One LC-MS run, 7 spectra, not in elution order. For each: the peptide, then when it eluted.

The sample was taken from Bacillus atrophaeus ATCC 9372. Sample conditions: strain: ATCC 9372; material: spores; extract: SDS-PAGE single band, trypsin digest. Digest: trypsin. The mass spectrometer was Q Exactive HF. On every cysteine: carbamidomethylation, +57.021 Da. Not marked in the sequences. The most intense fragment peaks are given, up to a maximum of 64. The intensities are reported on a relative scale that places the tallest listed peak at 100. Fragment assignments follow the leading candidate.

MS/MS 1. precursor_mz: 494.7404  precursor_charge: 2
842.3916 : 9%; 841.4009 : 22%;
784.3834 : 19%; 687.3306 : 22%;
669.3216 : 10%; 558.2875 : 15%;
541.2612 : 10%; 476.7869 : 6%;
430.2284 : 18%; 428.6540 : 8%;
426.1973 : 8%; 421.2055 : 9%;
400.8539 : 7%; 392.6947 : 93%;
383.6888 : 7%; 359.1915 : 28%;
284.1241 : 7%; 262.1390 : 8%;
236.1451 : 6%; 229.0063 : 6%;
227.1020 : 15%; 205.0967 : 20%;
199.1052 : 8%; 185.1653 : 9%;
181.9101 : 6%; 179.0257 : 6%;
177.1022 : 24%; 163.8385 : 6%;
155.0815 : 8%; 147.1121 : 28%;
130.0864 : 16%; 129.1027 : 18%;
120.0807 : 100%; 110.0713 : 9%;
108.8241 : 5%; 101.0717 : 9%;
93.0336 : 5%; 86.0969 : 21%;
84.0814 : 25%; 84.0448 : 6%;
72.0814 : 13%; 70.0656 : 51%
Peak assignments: {"147.1121": "y1 +K", "262.1390": "y2 +D", "359.1915": "y3 +P", "430.2284": "y4 +A", "558.2875": "y5 +Q", "687.3306": "y6 +E", "784.3834": "y7 +P", "392.6947": "y7^2", "841.4009": "y8 +G", "421.2055": "y8^2", "205.0967": "b2 +FG", "129.1027": "y1-H2O", "130.0864": "y1-NH3", "541.2612": "y5-NH3", "669.3216": "y6-H2O", "383.6888": "y7-H2O^2", "177.1022": "a2", "155.0815": "int GP", "199.1052": "int PE-CO", "227.1020": "int PE", "284.1241": "int GPE", "426.1973": "int PEQA", "70.0656": "immonium P", "84.0448": "immonium E-H2O", "84.0814": "immonium K-NH3", "101.0717": "immonium Q", "120.0807": "immonium F"}
Top hit: FGPEQAPDK, probability 0.99
Recorded at 35.0 min

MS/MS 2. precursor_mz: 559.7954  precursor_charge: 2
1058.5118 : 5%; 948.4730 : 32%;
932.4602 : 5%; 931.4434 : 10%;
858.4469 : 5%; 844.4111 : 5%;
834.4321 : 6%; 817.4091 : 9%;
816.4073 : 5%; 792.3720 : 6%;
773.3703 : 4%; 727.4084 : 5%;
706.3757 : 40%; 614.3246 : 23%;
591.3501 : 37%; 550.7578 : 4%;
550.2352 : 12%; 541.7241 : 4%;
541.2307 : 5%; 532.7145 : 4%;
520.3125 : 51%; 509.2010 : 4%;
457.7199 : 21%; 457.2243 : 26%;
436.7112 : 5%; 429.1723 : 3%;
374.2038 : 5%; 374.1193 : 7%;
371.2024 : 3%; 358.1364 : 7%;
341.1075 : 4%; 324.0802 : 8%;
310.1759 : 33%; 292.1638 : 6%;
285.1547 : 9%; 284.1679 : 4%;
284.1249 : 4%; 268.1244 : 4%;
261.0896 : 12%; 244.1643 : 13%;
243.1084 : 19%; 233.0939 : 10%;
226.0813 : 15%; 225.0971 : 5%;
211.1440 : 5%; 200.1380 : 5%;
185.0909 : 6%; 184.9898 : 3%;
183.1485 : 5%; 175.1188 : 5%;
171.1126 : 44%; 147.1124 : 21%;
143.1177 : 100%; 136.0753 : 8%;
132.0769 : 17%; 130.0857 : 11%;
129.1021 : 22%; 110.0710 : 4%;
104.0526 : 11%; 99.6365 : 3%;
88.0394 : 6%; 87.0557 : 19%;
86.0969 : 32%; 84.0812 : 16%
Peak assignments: {"147.1124": "y1 +K", "310.1759": "y2 +Y", "520.3125": "y4 +PI", "591.3501": "y5 +A", "706.3757": "y6 +D", "834.4321": "y7 +Q", "948.4730": "y8 +N", "171.1126": "b2 +AV", "285.1547": "b3 +N", "129.1021": "y1-H2O", "130.0857": "y1-NH3", "292.1638": "y2-H2O", "817.4091": "y7-NH3", "931.4434": "y8-NH3", "143.1177": "a2", "183.1485": "int PI-CO", "211.1440": "int PI", "243.1084": "int NQ", "284.1249": "int DAP", "358.1364": "int NQD", "374.2038": "int PIY", "429.1723": "int NQDA", "84.0812": "immonium K-NH3", "86.0969": "immonium L/I", "87.0557": "immonium N", "88.0394": "immonium D", "136.0753": "immonium Y"}
Top hit: AVNQDAPIYK, probability 0.99
Recorded at 40.4 min

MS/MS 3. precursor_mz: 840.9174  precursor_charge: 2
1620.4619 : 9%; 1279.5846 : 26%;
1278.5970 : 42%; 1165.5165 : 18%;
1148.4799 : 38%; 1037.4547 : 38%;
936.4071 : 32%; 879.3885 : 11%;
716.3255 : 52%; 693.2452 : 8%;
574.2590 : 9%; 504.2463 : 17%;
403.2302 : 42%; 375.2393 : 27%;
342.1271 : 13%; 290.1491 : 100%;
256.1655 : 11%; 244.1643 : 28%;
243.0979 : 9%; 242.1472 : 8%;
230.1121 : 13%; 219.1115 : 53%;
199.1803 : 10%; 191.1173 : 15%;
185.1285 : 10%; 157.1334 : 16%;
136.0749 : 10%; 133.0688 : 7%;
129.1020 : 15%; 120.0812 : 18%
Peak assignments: {"244.1643": "y2 +PK", "504.2463": "y4 +EM", "716.3255": "y6 +PD", "879.3885": "y7 +Y", "936.4071": "y8 +G", "1037.4547": "y9 +T", "1165.5165": "y10 +Q", "1278.5970": "y11 +I", "219.1115": "b2 +FA", "290.1491": "b3 +A", "403.2302": "b4 +I", "129.1020": "y1-H2O", "1148.4799": "y10-NH3", "574.2590": "y10-H2O^2", "191.1173": "a2", "375.2393": "a4", "157.1334": "int AI-CO", "185.1285": "int AI", "230.1121": "int QT", "242.1472": "int IQ", "256.1655": "int AAI", "342.1271": "int PDE", "120.0812": "immonium F", "136.0749": "immonium Y"}
Top hit: FAAIIQTGYPDEMPK, probability 0.99
Recorded at 98.4 min

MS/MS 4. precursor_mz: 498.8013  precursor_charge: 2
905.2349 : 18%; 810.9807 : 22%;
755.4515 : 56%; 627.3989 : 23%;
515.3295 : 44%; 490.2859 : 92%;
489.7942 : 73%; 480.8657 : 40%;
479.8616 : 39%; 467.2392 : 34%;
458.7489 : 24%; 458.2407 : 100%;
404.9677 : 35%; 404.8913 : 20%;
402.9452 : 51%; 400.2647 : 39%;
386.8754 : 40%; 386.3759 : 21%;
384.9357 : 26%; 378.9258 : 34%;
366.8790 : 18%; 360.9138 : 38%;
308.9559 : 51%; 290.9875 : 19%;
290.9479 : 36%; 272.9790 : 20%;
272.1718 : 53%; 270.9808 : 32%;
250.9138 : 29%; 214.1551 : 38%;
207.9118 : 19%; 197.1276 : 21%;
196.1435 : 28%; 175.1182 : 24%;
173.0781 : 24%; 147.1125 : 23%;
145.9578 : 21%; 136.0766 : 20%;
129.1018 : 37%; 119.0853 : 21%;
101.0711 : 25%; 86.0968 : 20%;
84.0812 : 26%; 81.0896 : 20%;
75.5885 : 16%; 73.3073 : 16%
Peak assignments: {"175.1182": "y1 +R", "272.1718": "y2 +P", "400.2647": "y3 +K", "627.3989": "y5 +NL", "755.4515": "y6 +Q", "101.0711": "a1", "214.1551": "a2", "489.7942": "precursor-H2O^2", "490.2859": "precursor-NH3^2", "84.0812": "immonium K-NH3", "86.0968": "immonium L/I"}
Top hit: QIQNLKPR, probability 0.99
Recorded at 21.0 min

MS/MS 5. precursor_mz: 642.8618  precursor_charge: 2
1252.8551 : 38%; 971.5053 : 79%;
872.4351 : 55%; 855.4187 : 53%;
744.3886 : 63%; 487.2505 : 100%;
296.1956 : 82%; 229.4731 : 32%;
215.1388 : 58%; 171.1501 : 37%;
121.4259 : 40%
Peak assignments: {"487.2505": "y4", "744.3886": "y6 +KE", "971.5053": "y8 +VQ", "215.1388": "b2 +LT", "855.4187": "y7-NH3", "296.1956": "b3-H2O"}
Top hit: LTVVQKEPNEK, probability 0.99
Recorded at 26.0 min

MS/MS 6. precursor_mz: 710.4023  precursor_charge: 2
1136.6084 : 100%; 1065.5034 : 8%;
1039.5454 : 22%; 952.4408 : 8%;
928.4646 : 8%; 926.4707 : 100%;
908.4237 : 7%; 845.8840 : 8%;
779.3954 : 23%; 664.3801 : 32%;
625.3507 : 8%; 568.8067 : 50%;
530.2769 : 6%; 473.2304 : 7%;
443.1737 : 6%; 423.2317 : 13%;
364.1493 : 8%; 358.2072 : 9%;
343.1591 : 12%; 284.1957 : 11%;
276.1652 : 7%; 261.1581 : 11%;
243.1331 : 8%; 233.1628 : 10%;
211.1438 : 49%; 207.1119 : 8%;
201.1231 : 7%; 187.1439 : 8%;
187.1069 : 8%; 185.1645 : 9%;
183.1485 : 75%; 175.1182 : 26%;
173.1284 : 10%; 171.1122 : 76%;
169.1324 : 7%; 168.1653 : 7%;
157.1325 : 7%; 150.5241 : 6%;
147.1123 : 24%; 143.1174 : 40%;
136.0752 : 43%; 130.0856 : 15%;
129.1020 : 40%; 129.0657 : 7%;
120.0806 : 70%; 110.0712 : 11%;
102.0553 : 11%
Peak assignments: {"175.1182": "y1 +R", "276.1652": "y2 +T", "423.2317": "y3 +F", "664.3801": "y5 +QI", "779.3954": "y6 +D", "926.4707": "y7 +F", "1039.5454": "y8 +I", "1136.6084": "y9 +P", "568.8067": "y9^2", "625.3507": "y10^2 +L", "171.1122": "b2 +AV", "284.1957": "b3 +L", "143.1174": "a2", "183.1485": "int LP-CO", "211.1438": "int LP", "233.1628": "int IF-CO", "261.1581": "int IF", "120.0806": "immonium F"}
Top hit: AVLPIFDQIFTR, probability 0.99
Recorded at 119.1 min

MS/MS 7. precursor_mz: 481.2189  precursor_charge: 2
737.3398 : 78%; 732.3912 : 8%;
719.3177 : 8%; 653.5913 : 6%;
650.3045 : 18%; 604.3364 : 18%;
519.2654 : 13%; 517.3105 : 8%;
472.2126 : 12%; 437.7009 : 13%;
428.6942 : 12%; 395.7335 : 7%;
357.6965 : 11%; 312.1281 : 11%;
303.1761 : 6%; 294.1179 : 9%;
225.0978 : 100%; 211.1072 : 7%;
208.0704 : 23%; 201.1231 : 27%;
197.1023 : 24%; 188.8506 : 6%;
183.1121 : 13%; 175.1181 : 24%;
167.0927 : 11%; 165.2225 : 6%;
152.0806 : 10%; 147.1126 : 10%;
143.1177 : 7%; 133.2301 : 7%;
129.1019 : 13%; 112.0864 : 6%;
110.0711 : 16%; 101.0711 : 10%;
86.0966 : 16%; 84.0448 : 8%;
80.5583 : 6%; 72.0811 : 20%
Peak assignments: {"175.1181": "y1 +R", "519.2654": "y4 +TGW", "650.3045": "y5 +M", "737.3398": "y6 +S", "437.7009": "y7^2 +H", "225.0978": "b2 +SH", "312.1281": "b3 +S", "428.6942": "y7-H2O^2", "294.1179": "b3-H2O", "197.1023": "a2", "472.2126": "precursor-H2O^2", "110.0711": "immonium H", "112.0864": "immonium R-NH3"}
Top hit: SHSMTGWR, probability 0.99
Recorded at 25.5 min